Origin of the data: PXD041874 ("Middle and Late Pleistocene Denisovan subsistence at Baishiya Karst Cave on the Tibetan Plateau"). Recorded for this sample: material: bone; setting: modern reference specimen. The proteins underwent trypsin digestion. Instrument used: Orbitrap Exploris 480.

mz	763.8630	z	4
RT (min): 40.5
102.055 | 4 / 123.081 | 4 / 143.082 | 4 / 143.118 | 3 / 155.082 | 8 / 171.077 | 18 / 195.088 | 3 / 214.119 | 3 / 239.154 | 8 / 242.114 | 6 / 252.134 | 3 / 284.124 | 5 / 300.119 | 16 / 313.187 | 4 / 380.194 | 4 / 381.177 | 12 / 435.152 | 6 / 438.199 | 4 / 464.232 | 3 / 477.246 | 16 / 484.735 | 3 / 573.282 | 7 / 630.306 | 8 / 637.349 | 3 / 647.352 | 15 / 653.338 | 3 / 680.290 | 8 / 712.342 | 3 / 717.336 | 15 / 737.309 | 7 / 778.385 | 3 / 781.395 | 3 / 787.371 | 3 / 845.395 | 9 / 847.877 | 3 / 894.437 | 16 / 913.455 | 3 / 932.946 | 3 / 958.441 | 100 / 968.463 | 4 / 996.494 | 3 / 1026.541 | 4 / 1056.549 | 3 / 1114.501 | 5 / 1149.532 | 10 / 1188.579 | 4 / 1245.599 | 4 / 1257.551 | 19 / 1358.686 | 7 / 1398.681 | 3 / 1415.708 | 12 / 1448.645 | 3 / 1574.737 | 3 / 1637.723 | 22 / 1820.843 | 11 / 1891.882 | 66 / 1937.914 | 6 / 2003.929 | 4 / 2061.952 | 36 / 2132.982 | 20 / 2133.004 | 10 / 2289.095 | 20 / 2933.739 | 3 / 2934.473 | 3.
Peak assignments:
573.282: y5
630.306: y6 +G
717.336: y7 +S
845.395: y9 +GA
958.441: y10 +P[+15.9949]
1257.551: y13 +P[+15.9949]GE
1637.723: y17
847.877: y18^2 +G
647.352: b8
1026.541: b12
1358.686: b15 +GFQ
1415.708: b16 +G
653.338: y7-64
781.395: y9-64
1398.681: b16-17
143.118: a2
143.082: int(P[+15.9949]G-28)
155.082: int(PG)
171.077: int(P[+15.9949]G)
242.114: int(P[+15.9949]GA)
252.134: int(PGP)
284.124: int(PGE)
300.119: int(GEP[+15.9949])
380.194: int(PGPQ)
381.177: int(PPGE)
477.246: int(PGPPGA)
102.055: imm. E
Assignment: GLPGPPGAPGPQGFQGPPGEP[+15.9949]GEP[+15.9949]GASGPM[+15.9949]GPR
Est. probability: 25%
Competing matches: GLPGPPGAPGPQGFQGPPGEP[+15.9949]GEP[+15.9949]GASGP[+15.9949]MGPR (prob. 5%); GLPGPPGAPGPQGFQGPPGEP[+15.9949]GEP[+15.9949]GASGPMGP[+15.9949]R (prob. 5%)
The doubt is over which residue is modified.
Measured neutral mass: 3051.423 Da